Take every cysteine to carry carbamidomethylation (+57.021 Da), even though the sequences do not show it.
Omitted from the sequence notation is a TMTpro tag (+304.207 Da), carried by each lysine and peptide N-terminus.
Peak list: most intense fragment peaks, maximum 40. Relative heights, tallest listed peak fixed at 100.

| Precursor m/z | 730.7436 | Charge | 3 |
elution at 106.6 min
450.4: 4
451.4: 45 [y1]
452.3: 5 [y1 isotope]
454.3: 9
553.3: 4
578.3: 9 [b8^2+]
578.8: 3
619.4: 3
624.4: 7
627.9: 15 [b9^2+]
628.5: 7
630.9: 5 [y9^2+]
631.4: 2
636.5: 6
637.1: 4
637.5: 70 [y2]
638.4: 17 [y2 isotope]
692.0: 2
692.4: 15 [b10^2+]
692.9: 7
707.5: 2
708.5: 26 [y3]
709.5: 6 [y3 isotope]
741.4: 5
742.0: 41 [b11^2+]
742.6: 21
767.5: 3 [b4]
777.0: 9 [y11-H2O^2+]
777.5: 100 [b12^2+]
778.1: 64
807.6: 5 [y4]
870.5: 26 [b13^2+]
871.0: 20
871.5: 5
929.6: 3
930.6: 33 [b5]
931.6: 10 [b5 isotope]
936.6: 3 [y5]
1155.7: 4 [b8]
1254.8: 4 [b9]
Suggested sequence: ISDFYPGAVEVAWK
Confidence: almost certain
Molecular formula: C92[13C]14H158N18[15N]4O27; Theoretical neutral mass: 2189.2018 Da; Cleavages seen: 8 of 13; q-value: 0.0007; Measured neutral mass: 2189.209 Da; Peptide ends: one end was not made by the enzyme; Order not shown by the fragments: I1-F4, P6-A8

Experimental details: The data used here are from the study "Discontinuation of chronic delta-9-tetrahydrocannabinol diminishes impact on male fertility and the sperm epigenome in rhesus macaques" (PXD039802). Organism of origin: Macaca mulatta. The sample: run type: fraction series; material: seminal fluid; mixed conditions: pre-THC, moderate THC, heavy THC and post-discontinuation samples plus pooled reference. The proteins underwent trypsin digestion. Source instrument: Orbitrap Fusion. Low-resolution MS/MS; allow 0.5 m/z on fragment masses.